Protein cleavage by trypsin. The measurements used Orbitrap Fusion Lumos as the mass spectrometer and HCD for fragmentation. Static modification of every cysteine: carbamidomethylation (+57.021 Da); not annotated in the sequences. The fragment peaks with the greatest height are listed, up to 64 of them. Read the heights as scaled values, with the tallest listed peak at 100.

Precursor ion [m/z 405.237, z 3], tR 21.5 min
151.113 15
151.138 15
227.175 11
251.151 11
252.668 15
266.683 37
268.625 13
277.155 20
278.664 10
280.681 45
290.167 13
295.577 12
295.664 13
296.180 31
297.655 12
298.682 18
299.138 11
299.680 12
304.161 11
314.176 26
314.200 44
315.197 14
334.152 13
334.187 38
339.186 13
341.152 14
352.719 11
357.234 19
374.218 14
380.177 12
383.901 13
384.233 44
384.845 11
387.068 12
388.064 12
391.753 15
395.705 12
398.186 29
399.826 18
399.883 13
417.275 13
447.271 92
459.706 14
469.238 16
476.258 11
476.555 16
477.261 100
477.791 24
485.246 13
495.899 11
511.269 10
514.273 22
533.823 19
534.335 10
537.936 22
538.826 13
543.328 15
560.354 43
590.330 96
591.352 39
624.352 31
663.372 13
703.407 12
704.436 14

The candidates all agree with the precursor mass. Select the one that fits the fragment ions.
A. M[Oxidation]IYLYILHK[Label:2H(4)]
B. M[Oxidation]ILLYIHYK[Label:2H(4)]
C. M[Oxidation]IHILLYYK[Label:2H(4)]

Choice C (M[Oxidation]IHILLYYK[Label:2H(4)]). Tally of matched b and y ions: 1 for A, 3 for B and 6 for C.

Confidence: 98%
What each peak is: y1 at 151.138; y2 at 314.200; b3-64 at 334.187; b3-18 at 380.177; prec-64^3 at 383.901; b3 at 398.186; b4-64 at 447.271; y3 at 477.261; b4 at 511.269; b5-64 at 560.354; b5 at 624.352